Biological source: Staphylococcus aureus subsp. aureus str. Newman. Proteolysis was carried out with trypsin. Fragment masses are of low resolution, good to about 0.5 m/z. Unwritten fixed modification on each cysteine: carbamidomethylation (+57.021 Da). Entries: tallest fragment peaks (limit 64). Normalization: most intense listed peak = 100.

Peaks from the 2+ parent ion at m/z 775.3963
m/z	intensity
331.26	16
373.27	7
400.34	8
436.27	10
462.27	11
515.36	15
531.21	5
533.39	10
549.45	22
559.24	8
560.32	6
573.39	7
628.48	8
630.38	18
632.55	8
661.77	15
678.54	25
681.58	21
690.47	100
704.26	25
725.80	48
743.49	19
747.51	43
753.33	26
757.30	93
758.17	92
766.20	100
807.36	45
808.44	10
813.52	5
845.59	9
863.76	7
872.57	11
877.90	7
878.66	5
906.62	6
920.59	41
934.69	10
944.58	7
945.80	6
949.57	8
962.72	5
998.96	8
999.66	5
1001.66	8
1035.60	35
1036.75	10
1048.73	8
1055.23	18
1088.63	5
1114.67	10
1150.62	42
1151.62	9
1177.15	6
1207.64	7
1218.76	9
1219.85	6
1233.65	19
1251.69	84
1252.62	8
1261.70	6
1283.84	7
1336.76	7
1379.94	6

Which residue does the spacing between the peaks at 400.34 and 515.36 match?
It works out to 115.02, which fits aspartate (D) (residue mass 115.03).

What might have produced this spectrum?
VAKTDDLEELFNR
How sure: 99%

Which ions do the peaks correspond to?
436.27 y3, 549.45 y4, 678.54 y5, 807.36 y6, 920.59 y7, 1035.60 y8, 1150.62 y9, 1251.69 y10, 690.47 y11^2+, 725.80 y12^2+, 400.34 b4, 515.36 b5, 630.38 b6, 743.49 b7, 872.57 b8, 1001.66 b9, 1114.67 b10, 1261.70 b11, 1233.65 y10-H2O, 681.58 y11-H2O^2+, 766.20 p-H2O^2+, 808.44 y6 isotope, 1036.75 y8 isotope, 1151.62 y9 isotope, 1252.62 y10 isotope

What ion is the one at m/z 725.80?
The signal at m/z 725.80 corresponds to y12^2+, namely the last 12 residues (AKTDDLEELFNR), charge 2+.

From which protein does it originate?
Putative phosphoesterase NWMN_0885 (NWMN_0885, A6QFM5), residues 86 to 98.

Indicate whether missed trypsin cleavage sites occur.
The missed-cleavage count is 1, with no cut after K3.